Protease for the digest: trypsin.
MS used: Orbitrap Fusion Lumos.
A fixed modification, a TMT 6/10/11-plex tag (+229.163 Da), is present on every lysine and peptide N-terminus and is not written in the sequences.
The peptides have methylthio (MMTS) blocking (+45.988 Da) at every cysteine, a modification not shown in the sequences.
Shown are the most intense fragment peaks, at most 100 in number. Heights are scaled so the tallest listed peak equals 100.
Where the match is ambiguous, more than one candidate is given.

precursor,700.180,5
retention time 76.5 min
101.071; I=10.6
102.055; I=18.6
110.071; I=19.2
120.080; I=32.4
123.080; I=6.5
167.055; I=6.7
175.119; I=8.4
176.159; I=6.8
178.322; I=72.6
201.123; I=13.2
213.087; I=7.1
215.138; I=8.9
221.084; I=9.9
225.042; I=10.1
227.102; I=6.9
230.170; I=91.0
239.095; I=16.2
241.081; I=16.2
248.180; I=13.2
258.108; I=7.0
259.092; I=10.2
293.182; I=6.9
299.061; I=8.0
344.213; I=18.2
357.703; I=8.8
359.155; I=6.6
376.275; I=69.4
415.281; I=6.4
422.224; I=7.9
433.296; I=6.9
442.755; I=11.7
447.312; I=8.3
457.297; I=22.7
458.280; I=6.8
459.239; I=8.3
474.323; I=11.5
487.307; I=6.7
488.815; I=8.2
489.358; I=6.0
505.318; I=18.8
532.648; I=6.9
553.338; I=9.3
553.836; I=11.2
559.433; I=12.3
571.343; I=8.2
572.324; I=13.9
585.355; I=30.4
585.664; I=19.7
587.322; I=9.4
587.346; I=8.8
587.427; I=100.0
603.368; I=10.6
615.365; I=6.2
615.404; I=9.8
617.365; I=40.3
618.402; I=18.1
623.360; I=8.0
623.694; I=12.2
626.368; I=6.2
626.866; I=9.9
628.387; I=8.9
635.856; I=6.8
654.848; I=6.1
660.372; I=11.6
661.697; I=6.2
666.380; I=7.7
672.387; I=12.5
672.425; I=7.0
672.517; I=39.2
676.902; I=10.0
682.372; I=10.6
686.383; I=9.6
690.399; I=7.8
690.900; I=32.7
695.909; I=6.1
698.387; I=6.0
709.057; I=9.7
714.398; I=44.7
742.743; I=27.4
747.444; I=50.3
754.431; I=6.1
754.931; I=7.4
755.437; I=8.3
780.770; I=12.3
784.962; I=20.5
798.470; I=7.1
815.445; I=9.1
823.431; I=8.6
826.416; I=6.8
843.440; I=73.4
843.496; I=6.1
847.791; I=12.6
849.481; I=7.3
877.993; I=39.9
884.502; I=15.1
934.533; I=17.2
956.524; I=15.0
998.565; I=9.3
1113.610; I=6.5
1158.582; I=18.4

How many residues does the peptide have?
Residue count: 25.

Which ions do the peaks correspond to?
y1	376.275
y2	505.318
y3	618.402
y4	747.444
y5	884.502
y5^2	442.755
y10^2	784.962
y11^2	849.481
y12^2	877.993
y12^3	585.664
y13^2	934.533
y13^3	623.360
y14^2	998.565
y15^3	709.057
y16^2	1113.610
y16^3	742.743
y19^3	847.791
b1	344.213
b2	457.297
b3	585.355
b4	714.398
b5	843.440
b6	956.524
b8	1158.582
y2-H2O	487.307
b5-NH3	826.416
a5	815.445
internal TEQ	359.155
imm(Q)	101.071
imm(E)	102.055
imm(H)	110.071
intact tag	230.170
y13^3 isotope	623.694

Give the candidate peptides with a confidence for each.
NLQEEISDLTEQLGEGGKNVHELEK
Chance of being right: 0.99

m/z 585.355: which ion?
Peak m/z 585.355 -> b3: the first 3 residues (NLQ), charge 1+.

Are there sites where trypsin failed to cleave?
1: after K18.

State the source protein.
Myosin-6 (Myh6, Q02566), residues 1506 to 1530.

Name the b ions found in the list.
b1, b2, b3, b4, b5, b6 and b8.